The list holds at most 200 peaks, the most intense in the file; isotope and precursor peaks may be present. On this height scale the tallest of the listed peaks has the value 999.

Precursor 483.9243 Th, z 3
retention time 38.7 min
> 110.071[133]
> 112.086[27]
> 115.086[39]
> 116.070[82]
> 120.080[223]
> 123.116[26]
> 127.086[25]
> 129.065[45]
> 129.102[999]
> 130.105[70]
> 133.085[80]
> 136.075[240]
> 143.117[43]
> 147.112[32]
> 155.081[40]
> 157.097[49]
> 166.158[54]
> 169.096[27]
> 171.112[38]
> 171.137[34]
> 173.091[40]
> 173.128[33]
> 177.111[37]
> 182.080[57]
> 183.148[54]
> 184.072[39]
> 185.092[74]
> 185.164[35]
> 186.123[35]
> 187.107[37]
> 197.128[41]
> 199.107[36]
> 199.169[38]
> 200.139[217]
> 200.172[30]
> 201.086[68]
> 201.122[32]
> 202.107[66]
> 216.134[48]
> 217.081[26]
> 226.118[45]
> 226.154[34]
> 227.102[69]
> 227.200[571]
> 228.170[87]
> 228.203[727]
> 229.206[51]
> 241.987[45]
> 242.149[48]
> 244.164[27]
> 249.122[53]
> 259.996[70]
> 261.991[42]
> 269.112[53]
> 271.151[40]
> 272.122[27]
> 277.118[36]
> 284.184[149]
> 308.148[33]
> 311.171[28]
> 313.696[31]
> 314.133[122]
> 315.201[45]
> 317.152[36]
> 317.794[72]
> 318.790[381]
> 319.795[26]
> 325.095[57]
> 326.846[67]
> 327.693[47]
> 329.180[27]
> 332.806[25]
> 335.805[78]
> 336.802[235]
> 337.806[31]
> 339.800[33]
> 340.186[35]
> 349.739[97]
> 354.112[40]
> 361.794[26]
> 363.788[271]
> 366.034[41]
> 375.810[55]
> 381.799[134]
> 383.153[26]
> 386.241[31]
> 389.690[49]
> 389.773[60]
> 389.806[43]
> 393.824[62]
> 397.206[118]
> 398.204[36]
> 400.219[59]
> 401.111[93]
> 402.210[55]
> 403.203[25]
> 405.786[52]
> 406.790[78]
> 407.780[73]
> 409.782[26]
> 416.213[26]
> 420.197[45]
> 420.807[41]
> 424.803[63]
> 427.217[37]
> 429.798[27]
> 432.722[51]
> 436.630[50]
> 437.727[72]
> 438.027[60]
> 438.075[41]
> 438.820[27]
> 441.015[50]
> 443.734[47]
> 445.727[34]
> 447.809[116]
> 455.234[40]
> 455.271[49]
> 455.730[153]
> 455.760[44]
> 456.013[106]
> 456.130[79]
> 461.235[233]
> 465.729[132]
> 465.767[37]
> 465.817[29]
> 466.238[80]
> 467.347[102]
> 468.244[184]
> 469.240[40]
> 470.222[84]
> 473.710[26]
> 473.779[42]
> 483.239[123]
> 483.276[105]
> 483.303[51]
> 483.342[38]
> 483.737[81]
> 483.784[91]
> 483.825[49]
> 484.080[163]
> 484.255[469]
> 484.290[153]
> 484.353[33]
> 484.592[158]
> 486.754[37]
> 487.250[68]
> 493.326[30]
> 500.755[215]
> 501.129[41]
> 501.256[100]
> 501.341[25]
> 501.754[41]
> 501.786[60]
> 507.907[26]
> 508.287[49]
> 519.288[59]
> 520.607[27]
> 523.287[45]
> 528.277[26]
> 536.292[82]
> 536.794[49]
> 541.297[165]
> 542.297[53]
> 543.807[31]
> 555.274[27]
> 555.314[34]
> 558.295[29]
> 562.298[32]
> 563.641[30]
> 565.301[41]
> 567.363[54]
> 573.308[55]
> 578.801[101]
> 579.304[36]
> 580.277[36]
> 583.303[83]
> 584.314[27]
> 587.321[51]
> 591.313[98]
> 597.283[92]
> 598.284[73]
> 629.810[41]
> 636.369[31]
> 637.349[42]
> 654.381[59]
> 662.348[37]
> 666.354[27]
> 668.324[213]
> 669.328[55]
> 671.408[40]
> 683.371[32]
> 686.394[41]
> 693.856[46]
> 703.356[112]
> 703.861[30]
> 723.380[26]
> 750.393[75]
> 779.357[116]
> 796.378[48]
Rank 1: VKSPELQAEAKSY (prob. 0.99)
Precursor mass error: -0.0 ppm
Cleavages seen: 10 of 12
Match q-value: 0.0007
From protein: Apolipoprotein A-II (APOA2, P02652)
Protein positions: 52-64
Protein's organism: Homo sapiens
Measured neutral mass: 1448.751 Da
Explained peaks:
m/z 136.075: immonium Y
m/z 182.080: y1
m/z 199.107: y3++
m/z 228.170: b2
m/z 269.112: y2
m/z 271.151: b5++
m/z 315.201: b3
m/z 327.693: b6++
m/z 389.690: y7-H2O++
m/z 397.206: y3
m/z 455.234: y8++
m/z 468.244: y4
m/z 523.287: b5-H2O
m/z 541.297: b5
m/z 542.297: b5 13C
m/z 597.283: y5
m/z 598.284: y5 13C
m/z 636.369: b6-H2O
m/z 637.349: b6-NH3
m/z 654.381: b6
m/z 668.324: y6
m/z 669.328: y6 13C
m/z 779.357: y7-NH3
m/z 796.378: y7

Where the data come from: Taxonomy: Homo sapiens. There was no protease digestion in this experiment. The spectra come from LTQ Orbitrap, and fragmentation was by HCD.